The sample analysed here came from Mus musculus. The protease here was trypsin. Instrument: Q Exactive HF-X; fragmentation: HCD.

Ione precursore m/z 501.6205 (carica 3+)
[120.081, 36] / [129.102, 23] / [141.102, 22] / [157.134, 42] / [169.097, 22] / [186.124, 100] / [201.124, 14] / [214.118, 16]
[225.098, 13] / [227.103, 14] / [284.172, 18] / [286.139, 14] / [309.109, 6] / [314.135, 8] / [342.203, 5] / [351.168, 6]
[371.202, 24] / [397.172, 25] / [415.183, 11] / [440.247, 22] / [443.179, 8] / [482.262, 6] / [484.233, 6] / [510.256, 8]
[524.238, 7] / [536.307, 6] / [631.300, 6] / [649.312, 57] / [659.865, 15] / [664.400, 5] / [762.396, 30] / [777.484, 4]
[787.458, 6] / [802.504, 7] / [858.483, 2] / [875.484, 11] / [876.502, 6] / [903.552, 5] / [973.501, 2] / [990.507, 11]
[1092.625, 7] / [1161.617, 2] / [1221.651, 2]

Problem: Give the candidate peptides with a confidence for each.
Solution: ALPESEVLKLFEK (prob. 0.99)

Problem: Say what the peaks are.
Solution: y4 = 536.31 | y5 = 664.40 | y6 = 777.48 | y9 = 1092.63 | y11++ = 659.87 | y11+++ = 440.25 | y1-H2O = 129.10 | a2 = 157.13 | immonium F = 120.08
Probably mixed in: NVEGLDLLFMSHK, 3+, precursor 501.59. Ions: b2 = 214.12 | y2 = 284.17 | y3 = 371.20 | y5 = 649.31 | y6 = 762.40 | y7 = 875.48 | y8 = 990.51